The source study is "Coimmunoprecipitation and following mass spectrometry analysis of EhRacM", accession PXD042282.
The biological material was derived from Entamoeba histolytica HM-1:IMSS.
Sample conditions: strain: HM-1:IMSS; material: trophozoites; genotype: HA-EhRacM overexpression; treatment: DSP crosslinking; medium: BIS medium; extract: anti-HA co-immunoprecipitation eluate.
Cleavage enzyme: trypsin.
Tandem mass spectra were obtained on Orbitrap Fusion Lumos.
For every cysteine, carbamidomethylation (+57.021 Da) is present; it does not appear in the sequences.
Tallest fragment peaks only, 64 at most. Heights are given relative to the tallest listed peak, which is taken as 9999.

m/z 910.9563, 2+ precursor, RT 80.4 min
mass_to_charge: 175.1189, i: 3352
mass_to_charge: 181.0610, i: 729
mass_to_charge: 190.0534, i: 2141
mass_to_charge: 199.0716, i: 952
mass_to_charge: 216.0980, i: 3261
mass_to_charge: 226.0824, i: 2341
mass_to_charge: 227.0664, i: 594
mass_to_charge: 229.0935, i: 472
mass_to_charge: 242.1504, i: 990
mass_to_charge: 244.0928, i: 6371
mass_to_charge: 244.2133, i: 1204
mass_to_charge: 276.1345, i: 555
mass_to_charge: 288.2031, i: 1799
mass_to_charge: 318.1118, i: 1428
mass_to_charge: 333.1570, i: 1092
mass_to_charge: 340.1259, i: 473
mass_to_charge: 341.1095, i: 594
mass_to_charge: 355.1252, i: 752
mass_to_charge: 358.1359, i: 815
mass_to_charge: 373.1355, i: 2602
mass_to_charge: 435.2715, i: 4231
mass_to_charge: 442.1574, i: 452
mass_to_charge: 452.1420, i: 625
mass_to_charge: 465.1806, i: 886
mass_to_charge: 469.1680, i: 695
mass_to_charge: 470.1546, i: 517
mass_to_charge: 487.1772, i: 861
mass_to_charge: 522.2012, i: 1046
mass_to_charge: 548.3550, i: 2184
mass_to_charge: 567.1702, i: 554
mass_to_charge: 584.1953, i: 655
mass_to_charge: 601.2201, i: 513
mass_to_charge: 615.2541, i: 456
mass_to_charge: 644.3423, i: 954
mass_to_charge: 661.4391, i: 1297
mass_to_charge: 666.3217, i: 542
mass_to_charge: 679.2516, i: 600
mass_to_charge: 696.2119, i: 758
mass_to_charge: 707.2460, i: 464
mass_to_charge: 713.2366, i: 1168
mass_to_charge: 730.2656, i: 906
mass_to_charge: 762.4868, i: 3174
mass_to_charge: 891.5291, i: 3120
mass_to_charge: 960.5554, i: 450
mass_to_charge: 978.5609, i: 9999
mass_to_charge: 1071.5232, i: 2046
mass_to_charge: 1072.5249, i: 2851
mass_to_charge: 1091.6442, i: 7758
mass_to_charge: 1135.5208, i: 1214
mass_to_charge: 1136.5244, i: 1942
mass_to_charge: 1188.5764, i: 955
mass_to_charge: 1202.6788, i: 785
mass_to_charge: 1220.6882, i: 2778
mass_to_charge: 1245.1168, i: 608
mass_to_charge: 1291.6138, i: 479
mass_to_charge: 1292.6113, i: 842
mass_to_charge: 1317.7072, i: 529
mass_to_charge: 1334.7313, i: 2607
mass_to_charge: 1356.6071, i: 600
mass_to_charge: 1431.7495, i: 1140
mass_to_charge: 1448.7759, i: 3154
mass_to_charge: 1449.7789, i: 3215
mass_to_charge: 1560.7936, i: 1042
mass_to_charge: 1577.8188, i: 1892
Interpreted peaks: 175.1189 -> y1+, 216.0980 -> a2+, 226.0824 -> b2-H2O+, 227.0664 -> b2-NH3+, 229.0935 -> int(NN), 244.0928 -> b2+, 288.2031 -> y2+, 340.1259 -> int(ENN-H2O), 355.1252 -> b3-H2O+, 358.1359 -> int(ENN), 373.1355 -> b3+, 435.2715 -> y3+, 469.1680 -> b4-H2O+, 470.1546 -> b4-NH3+, 487.1772 -> b4+, 548.3550 -> y4+, 584.1953 -> b5-NH3+, 601.2201 -> b5+, 661.4391 -> y5+, 713.2366 -> b6-NH3+, 730.2656 -> b6+, 762.4868 -> y6+, 891.5291 -> y7+, 960.5554 -> y8-H2O+, 978.5609 -> y8+, 1091.6442 -> y9+, 1202.6788 -> y10-H2O+, 1220.6882 -> y10+, 1317.7072 -> y11-NH3+, 1334.7313 -> y11+, 1431.7495 -> y12-NH3+, 1448.7759 -> y12+, 1449.7789 -> y12+ 13C, 1560.7936 -> y13-NH3+, 1577.8188 -> y13+
Plausible peptides:
1. NEENNELSETLLFIR (confidence 0.99)
Mods: none | Calculated mass: 1819.8952 Da | Mass error: +1.6 ppm | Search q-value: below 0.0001 | Species: Entamoeba histolytica | Order taken from the database: N1-E2